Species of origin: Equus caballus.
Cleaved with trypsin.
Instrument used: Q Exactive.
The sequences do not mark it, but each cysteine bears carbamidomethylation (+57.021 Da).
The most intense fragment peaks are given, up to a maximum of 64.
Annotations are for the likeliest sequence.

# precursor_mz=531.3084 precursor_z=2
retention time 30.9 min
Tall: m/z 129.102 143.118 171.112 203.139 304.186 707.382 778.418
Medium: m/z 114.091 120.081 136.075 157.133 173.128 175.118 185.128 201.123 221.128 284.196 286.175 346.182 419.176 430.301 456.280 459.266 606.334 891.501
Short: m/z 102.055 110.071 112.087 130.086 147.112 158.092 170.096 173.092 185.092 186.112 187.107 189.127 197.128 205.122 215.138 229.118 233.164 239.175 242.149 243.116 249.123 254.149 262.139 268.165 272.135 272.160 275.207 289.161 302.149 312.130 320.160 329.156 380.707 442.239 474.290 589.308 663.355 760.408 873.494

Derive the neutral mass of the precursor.
(m/z − 1.00728) × 2 = 1060.602 Da.

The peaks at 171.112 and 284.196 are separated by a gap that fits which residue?
Gap 113.084: leucine or isoleucine (L/I), residue mass 113.084.

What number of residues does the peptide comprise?
The peptide is 10 residues long.

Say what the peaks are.
y1 +R	175.118
y2 +N	289.161
y3 +G	346.182
y4 +L	459.266
y5 +F	606.334
y6 +T	707.382
y7 +A	778.418
y8 +L	891.501
b2 +GI	171.112
b3 +L	284.196
b5 +AT	456.280
y1-NH3	158.092
y2-NH3	272.135
y3-NH3	329.156
y4-NH3	442.239
y5-NH3	589.308
y7-H2O	760.408
y7-H2O²⁺	380.707
y8-H2O	873.494
a2	143.118
internal LA-CO	157.133
internal AT	173.092
internal LA	185.128
internal TF-CO	221.128
internal TF	249.123
internal LAT-H2O	268.165
internal LAT	286.175
internal ATF-H2O	302.149
internal ATF	320.160
imm. R-NH3	112.087
imm. F	120.081

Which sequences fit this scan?
GILATFLGNR [high, 99%]

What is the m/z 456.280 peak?
Identity of m/z 456.280: b5 - the first 5 residues (GILAT), charge 1+.